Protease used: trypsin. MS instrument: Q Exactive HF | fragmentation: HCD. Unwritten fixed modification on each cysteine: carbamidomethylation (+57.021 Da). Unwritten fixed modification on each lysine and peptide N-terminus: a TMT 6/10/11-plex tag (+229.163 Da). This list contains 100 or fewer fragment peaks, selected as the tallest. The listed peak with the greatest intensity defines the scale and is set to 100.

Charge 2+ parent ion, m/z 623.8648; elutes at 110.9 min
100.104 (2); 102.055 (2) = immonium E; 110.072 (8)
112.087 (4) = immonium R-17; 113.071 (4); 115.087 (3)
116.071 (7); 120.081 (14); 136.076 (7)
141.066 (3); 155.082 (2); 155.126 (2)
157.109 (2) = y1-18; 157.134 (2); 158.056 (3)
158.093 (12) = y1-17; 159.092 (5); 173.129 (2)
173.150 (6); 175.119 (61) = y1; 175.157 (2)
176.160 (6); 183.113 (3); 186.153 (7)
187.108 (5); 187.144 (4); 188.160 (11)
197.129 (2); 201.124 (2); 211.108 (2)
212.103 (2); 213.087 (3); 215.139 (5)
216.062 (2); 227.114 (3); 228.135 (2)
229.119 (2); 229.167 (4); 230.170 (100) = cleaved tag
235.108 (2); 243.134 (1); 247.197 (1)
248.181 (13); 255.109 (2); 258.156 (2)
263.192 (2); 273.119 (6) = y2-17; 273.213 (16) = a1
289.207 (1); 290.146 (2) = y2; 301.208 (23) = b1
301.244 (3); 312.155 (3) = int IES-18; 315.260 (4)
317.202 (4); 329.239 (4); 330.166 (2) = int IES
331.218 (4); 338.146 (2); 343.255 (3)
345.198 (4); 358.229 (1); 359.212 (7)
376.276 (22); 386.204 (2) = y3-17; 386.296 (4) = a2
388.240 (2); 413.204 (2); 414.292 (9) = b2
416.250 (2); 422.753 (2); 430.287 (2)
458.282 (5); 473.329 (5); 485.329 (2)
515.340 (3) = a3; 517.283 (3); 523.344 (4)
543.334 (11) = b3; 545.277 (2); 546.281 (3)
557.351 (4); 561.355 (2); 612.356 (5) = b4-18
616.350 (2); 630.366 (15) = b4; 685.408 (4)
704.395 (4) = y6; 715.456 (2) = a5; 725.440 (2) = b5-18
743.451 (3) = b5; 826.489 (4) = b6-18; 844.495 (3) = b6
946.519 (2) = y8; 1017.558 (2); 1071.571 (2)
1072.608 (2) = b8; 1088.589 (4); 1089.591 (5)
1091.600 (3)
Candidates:
1. AIESITLDR	almost certain
Formula: C51[13C]4H96N13[15N]O18
Monoisotopic mass: 1245.7132 Da
Matched intensity: 53%
Bonds covered: 8 of 8
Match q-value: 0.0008
Observed mass: 1245.715 Da
Residues the ladder does not order: none